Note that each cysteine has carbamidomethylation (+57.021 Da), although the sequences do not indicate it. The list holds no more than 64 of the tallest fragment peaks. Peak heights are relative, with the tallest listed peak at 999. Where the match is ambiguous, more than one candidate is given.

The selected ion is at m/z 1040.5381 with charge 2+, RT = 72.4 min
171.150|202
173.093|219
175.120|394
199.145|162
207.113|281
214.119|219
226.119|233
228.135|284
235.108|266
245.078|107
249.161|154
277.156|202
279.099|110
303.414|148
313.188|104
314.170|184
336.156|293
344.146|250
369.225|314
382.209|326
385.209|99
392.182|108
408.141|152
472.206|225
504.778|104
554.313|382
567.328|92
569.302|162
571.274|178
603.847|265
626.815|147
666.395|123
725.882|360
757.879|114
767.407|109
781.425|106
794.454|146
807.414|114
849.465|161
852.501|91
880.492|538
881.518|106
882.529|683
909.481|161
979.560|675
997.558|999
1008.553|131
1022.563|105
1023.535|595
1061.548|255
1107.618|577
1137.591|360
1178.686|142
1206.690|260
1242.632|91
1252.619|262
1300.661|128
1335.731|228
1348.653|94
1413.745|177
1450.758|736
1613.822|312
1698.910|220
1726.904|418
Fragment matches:
b13: 1450.76
b9: 979.56
b10: 1107.62
b8: 880.49
b15: 1726.90
b10++: 554.31
b13++: 725.88
b14: 1613.82
y3-H2O: 336.16
b11++: 603.85
b11: 1206.69
int(VED): 344.15
b12: 1335.73
int(QVED): 472.21
a15: 1698.91
y2-H2O: 173.09
a2: 171.15
b3: 314.17
b2: 199.15
int(EDY): 408.14
a11: 1178.69
int(PERAIV): 666.40
b14++: 807.41
b7: 767.41
int(DYL): 392.18
int(PERAI): 567.33
a8: 852.50
Candidate: VVDPERAIVQVEDYLYAT
P(correct): 99%
Other candidates: none close
Elemental formula: C94H146N22O31; Calculated mass: 2079.0524 Da; Explained intensity: 47%; Backbone bonds with an ion: 11 of 17; Protein match: Protein QmcA (NITINOP_1306, A0A0S4KSJ5); Position in protein: 96-113; Measured neutral mass: 2079.062 Da; Cleavage: one end was not made by the enzyme; Residues whose order the peaks leave open: P4-A7, Y16-T18

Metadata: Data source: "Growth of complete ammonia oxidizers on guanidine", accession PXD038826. The origin of the sample is Candidatus Nitrospira inopinata. Cells lysed in urea/thiourea, reduced with DTT, alkylated with iodoacetamide, trypsin digested, desalted on C18 ZipTips; nanoLC-MS on Q Exactive HF, Orbitrap MS 350-1550 m/z at 120,000 resolution. Proteins were digested with trypsin. Note that the data were acquired on Q Exactive HF with HCD fragmentation.